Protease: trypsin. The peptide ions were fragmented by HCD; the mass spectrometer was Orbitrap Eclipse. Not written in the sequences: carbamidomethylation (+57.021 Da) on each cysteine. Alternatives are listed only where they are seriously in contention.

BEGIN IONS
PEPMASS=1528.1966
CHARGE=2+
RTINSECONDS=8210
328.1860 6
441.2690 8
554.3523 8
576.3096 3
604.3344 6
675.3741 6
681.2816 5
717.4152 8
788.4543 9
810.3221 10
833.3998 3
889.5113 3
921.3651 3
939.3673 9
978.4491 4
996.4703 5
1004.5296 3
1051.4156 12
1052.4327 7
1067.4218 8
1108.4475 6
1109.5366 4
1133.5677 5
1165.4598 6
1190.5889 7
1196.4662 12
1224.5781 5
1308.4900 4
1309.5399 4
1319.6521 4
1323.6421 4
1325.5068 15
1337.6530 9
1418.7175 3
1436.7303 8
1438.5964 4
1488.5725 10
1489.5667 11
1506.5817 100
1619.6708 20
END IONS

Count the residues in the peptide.
27 amino acid residues.

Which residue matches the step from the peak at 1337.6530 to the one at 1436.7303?
Spacing 99.0773 -> valine (V), residue mass 99.0684.

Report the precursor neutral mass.
The expression (m/z − 1.00728) × 2 evaluates to 3054.379 Da.

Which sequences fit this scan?
IVDILYATDEGFVIPDEGGPQEEQEEY (prob. 0.99)

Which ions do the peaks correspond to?
y_8 at 1051.4156, y_9 at 1108.4475, y_10 at 1165.4598, y_13 at 1506.5817, y_14 at 1619.6708, b_3 at 328.1860, b_4 at 441.2690, b_5 at 554.3523, b_6 at 717.4152, b_7 at 788.4543, b_9 at 1004.5296, b_10 at 1133.5677, b_11 at 1190.5889, b_12 at 1337.6530, b_13 at 1436.7303, y_13-18 at 1488.5725, y_13-17 at 1489.5667, b_12-18 at 1319.6521, b_13-18 at 1418.7175

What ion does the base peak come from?
The peak at m/z 1506.5817 is the ion y_13, which here means the last 13 residues (PDEGGPQEEQEEY), charge 1+.

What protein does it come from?
Microtubule-associated protein RP/EB family member 1 (Mapre1, G3HE84), residues 242 to 268.

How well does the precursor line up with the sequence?
We calculate m/z 1528.2008, so the error is -2.7 ppm.